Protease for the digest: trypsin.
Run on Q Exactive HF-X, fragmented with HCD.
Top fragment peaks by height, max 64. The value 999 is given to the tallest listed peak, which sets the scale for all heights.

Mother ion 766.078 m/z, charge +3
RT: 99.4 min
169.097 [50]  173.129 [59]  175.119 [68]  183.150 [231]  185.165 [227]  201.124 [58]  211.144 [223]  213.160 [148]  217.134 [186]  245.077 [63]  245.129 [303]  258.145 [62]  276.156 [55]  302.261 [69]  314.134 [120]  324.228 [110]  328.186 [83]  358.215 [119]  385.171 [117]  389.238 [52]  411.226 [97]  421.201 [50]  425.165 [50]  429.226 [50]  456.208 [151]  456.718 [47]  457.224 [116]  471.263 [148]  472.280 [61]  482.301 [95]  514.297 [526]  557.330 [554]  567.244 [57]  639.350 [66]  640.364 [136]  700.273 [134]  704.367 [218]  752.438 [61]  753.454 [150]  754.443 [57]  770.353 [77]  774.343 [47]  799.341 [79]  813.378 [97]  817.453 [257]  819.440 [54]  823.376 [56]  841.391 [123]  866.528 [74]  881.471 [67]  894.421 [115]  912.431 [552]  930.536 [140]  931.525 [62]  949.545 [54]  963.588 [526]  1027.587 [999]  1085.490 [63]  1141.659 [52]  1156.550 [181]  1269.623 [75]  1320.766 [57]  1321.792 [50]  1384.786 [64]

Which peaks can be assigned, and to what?
276.156 [y2+ +EK]; 389.238 [y3+ +L]; 557.330 [y5+ +PA]; 704.367 [y6+ +M[Oxidation]]; 817.453 [y7+ +L]; 930.536 [y8+ +L]; 1027.587 [y9+ +P]; 514.297 [y9++]; 1384.786 [y12+ +PFL]; 213.160 [b2+ +LV]; 328.186 [b3+ +D]; 457.224 [b4+ +E]; 770.353 [b7+ +PTD]; 841.391 [b8+ +A]; 912.431 [b9+ +A]; 1156.550 [b11+ +PF]; 1269.623 [b12+ +L]; 258.145 [y2-H2O+]; 640.364 [y6-CH4SO+]; 753.454 [y7-CH4SO+]; 963.588 [y9-CH4SO+]; 482.301 [y9-CH4SO++]; 823.376 [b8-H2O+]; 894.421 [b9-H2O+]; 185.165 [a2+]; 169.097 [int(AP)]; 183.150 [int(LP-CO)]; 211.144 [int(LP)]; 217.134 [int(PF-CO)]; 245.077 [int(DE)]; 245.129 [int(PF)]; 314.134 [int(PTD)]; 324.228 [int(LPL)]; 358.215 [int(PFL)]; 385.171 [int(PTDA)]; 411.226 [int(PALE)]; 456.208 [int(PTDAA)]; 471.263 [int(PLLM[Oxidation])]; 639.350 [int(PLLM[Oxidation]PA)]

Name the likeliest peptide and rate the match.
LVDEPTDAAPFLPLLM[Oxidation]PALEK (0.99)

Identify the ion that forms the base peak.
m/z 1027.587 = y9+; the last 9 residues (PLLMPALEK), charge 1+.

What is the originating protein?
Elongation factor 3 (Esi_0003_0273, D7FW62), residues 272 to 292.

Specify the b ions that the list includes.
b2, b3, b4, b7, b8, b9, b11 and b12.